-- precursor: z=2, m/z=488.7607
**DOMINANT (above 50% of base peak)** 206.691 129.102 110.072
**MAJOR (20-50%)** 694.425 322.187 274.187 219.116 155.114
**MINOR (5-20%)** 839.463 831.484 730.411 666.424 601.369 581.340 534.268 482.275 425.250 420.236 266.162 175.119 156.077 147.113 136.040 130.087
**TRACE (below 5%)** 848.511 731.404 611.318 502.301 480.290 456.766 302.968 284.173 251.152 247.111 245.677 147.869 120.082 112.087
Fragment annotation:
274.187: y2
219.116: a2
175.119: y1
601.369: y5
730.411: y6
247.111: b2
502.301: y4
112.087: Imm-R-NH3
Best hit: M(ox)VEVEVVR (prob. 0.99)
Molecular formula: C41H73N11O14S | Error: +1.0 ppm | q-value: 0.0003

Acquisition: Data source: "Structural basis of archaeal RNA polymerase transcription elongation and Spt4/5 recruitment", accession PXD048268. The sample was prepared from Pyrococcus furiosus. Conditions of this sample: strain: HisOnly; material: His-tag affinity eluate from cell lysate; genotype: plasmid expressing 6xHis-tag only; treatment: pulldown bait: His-tag only (control); time: 12 hours growth; medium: half-strength SME with yeast extract, peptone, pyruvate; setting: 95 °C, anaerobic. Protease for the digest: trypsin. Data acquired on Q Exactive HF.